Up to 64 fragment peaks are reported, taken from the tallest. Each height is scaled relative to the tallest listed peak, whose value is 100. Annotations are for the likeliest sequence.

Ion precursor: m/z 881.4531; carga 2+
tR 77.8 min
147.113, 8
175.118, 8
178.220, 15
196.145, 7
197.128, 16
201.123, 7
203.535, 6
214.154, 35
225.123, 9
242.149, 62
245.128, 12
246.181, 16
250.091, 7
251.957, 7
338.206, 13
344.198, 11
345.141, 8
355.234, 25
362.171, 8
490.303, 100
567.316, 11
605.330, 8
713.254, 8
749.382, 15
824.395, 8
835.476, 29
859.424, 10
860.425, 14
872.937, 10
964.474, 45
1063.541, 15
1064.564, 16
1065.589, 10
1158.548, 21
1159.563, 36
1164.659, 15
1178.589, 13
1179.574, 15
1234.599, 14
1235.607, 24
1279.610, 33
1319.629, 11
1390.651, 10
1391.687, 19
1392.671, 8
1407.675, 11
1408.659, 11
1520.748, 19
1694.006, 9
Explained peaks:
y1 +K	147.113
y2 +V	246.181
y4 +PF	490.303
y5 +D	605.330
y7 +GS	749.382
y9 +SQ	964.474
y10 +V	1063.541
y12 +TD	1279.610
y13 +Q	1407.675
y14 +L	1520.748
b2 +QL	242.149
b3 +L	355.234
y8-H2O	859.424
y13-NH3	1390.651
b2-NH3	225.123
b3-NH3	338.206
b5-NH3	567.316
a2	214.154
parent-NH3++	872.937
int. PF	245.128
int. PFV	344.198
int. QTD	345.141
Candidates: {"QLLQTDVSQGSDPFVK": "firm"}
Modified residues: none | Elemental formula: C77H124N20O27 | Calculated monoisotopic mass: 1760.8945 Da | Share of listed intensity explained: 57% | Cleavages seen: 10 of 15 | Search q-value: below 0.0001 | Taxon: Homo sapiens | Observed mass: 1760.892 Da | Order not fixed by the main ion series: Q1-L2, T5-D6, S8-Q9, G10-S11, P13-F14

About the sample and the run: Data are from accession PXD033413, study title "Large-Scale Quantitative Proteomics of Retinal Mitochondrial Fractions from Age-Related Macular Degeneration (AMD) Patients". organism=Homo sapiens. Conditions of this sample: material: retinal pigment epithelium, organelle-enriched fraction; clinical group: early AMD (Minnesota Grading System stage 2). The proteins underwent trypsin digestion. The instrument was Orbitrap Fusion Lumos.